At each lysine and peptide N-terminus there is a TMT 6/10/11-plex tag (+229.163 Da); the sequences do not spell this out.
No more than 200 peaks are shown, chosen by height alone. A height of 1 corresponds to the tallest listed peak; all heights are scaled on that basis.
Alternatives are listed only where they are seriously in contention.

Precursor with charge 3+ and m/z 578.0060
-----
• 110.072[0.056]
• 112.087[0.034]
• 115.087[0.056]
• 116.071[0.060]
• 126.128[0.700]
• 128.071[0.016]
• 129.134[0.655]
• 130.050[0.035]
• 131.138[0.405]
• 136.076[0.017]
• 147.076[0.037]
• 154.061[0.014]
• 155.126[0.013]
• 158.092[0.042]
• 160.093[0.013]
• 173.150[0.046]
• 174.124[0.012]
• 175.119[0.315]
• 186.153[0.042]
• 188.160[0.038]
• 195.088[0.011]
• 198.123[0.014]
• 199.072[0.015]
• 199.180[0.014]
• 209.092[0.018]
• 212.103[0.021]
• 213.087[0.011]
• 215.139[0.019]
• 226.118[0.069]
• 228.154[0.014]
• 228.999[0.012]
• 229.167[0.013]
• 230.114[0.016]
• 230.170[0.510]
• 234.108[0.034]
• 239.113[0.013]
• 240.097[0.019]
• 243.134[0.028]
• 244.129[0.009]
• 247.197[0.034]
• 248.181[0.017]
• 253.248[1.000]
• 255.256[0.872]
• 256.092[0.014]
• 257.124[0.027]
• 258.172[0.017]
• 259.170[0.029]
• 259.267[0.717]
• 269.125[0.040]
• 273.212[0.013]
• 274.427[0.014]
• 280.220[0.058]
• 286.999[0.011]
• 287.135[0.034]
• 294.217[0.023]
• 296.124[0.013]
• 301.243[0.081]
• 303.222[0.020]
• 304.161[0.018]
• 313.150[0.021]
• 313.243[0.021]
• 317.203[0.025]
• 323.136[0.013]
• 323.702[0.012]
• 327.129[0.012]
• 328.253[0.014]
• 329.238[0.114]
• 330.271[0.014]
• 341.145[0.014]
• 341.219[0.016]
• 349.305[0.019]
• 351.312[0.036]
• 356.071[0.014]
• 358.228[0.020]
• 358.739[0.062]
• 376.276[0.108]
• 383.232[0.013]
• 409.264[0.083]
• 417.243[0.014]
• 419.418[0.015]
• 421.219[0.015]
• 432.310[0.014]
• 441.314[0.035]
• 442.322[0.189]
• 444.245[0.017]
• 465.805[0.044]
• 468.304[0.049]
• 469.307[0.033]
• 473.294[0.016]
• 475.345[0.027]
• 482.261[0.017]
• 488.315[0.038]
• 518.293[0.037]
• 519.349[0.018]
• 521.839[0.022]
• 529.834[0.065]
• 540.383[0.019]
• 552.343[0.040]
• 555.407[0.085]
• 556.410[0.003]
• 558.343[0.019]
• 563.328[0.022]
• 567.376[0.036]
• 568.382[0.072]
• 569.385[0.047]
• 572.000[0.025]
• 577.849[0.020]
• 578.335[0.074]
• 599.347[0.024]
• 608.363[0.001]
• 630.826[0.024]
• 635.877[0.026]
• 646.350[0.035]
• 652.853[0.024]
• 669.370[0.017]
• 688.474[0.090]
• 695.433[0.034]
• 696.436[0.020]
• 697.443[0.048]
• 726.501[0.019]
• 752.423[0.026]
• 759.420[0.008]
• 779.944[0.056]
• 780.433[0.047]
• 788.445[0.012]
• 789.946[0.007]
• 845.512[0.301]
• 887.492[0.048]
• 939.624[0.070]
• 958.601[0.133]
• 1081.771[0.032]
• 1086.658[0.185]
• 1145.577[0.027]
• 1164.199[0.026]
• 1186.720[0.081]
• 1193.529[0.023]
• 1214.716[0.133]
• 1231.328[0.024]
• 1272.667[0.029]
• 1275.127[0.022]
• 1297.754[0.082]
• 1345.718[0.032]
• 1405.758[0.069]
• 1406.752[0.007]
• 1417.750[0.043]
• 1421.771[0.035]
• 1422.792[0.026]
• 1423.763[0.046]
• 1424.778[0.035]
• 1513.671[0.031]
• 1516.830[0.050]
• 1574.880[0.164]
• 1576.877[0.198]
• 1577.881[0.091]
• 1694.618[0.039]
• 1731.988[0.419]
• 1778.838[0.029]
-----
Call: KEELQQTIER
Reliability: 99%
Chemical formula: C69[13C]8H132N18[15N]2O24; Calculated mass: 1730.9932 Da; Mass error: +1.7 ppm; Matched intensity: 35%; Cleavages seen: 9 of 9; Taxon: Pisum sativum; Order not fixed by the main ion series: none
Ion assignments: 112.087 immonium R-NH3, 126.128 tag reporter, 129.134 tag reporter, 131.138 tag reporter, 158.092 y1-NH3, 175.119 y1, 230.170 intact tag, 287.135 y2-NH3, 294.217 b1(2+), 304.161 y2, 358.739 b2(2+), 417.243 y3, 518.293 y4, 572.000 parent-H2O(3+), 599.347 b6-NH3(2+), 646.350 y5, 688.474 a2, 845.512 b3, 887.492 y7, 958.601 b4, 1086.658 b5, 1145.577 y9, 1186.720 a6, 1214.716 b6, 1297.754 b7-H2O

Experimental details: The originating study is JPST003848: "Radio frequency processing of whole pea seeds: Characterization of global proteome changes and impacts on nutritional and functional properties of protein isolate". The sample is from Lathyrus oleraceus subsp. oleraceus. Conditions of this sample: material: seed protein isolate. The protease used was trypsin. The mass spectrometer was Q Exactive.